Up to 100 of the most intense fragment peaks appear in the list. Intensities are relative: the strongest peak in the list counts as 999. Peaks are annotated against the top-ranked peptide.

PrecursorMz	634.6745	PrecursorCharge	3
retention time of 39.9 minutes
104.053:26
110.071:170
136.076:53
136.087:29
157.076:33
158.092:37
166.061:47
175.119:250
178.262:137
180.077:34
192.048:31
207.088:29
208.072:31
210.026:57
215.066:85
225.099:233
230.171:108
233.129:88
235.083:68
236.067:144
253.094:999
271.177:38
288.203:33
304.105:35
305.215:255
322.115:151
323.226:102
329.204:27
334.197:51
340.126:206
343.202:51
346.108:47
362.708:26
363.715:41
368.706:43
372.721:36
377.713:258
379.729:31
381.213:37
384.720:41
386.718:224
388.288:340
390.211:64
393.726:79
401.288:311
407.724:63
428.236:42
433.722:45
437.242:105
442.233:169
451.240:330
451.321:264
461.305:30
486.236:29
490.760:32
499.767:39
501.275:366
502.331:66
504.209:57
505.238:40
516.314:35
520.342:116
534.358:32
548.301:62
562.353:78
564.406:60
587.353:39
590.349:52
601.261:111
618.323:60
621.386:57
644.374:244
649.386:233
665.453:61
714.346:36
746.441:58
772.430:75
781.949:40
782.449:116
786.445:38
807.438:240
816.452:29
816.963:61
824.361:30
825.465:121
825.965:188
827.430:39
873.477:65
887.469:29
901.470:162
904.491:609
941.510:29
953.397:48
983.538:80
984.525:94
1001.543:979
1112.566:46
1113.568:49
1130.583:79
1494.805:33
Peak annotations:
mz,ion
253.094,b2
1001.543,y9
904.491,y8
501.275,y9^2+
451.240,b5^2+
401.288,y3
377.713,b4-H2O^2+
305.215,intact tag
175.119,y1
644.374,y6
807.438,y7
225.099,a2
649.386,internal SK(+304.21)E
386.718,b4^2+
340.126,b3
825.965,y12^2+ M+1
110.071,Imm-H
442.233,b5-H2O^2+
901.470,b5
322.115,b3-H2O
825.465,y12^2+
520.342,internal SK(+304.21)
601.261,internal PPYGAD
984.525,y9-NH3
983.538,y9-H2O
1130.583,y10
562.353,internal K(+304.21)E
772.430,b4
235.083,b2-H2O
502.331,internal SK(+304.21)-H2O
873.477,a5
746.441,internal SK(+304.21)EP
504.209,internal PYGAD
136.076,Imm-Y
1113.568,y10-NH3
1112.566,y10-H2O
781.949,y11^2+
499.767,b6^2+
587.353,y5
786.445,internal HSK(+304.21)E
271.177,y2-NH3
158.092,y1-NH3
516.314,y4
288.203,y2
490.760,b6-H2O^2+
534.358,internal K(+304.21)E-CO
816.452,y12-H2O^2+
486.236,internal PPYGA
887.469,y8-NH3
Match: DHSK(+304.21)EPPYGADILR (99%)
Mods: a TMTpro tag on K4
Elemental formula: C78[13C]7H133N21[15N]2O26
Calculated monoisotopic mass: 1900.9968 Da
Mass error: +2.6 ppm
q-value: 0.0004
Protein: Isoleucine--tRNA ligase, mitochondrial (Iars2, Q8BIJ6)
Location: 684-697
Taxon: Mus musculus
Stretches of unproven order: D1-H2

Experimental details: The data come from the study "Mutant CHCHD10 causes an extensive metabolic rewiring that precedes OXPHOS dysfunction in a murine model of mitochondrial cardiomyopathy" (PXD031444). The sample was sourced from Mus musculus. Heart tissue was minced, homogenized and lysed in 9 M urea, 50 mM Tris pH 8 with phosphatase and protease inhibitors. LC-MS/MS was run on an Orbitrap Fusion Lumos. Experimental condition: material: heart. The digesting enzyme was trypsin. The spectra come from Orbitrap Fusion Lumos, and fragmentation was by HCD.